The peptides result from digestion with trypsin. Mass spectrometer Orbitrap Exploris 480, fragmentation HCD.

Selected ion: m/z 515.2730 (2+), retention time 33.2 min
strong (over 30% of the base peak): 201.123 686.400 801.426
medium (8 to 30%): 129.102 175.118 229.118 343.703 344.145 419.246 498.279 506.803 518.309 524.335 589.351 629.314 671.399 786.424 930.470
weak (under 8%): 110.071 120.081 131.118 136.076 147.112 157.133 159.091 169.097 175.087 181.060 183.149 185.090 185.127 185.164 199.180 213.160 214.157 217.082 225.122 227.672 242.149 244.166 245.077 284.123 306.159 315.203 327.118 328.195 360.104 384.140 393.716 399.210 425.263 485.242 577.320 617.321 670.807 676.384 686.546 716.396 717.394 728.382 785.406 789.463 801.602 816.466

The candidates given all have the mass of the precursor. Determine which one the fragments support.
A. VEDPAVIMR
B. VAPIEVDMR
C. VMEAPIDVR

A, sequence VEDPAVIMR. b and y ions that find a matching peak: 11 for A, 3 for B and 2 for C.

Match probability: 0.99
Annotated peaks: y6 (686.400), y7 (801.426), a2 (201.123), b2 (229.118), y6^2 (343.703), b3 (344.145), y8 (930.470), y1 (175.118), y5 (589.351), y4 (518.309), y3 (419.246), int. ED (245.077), int. ED-CO (217.082), int. VI-CO (185.164), int. PA (169.097), int. DPA (284.123), int. VI (213.160), y2 (306.159)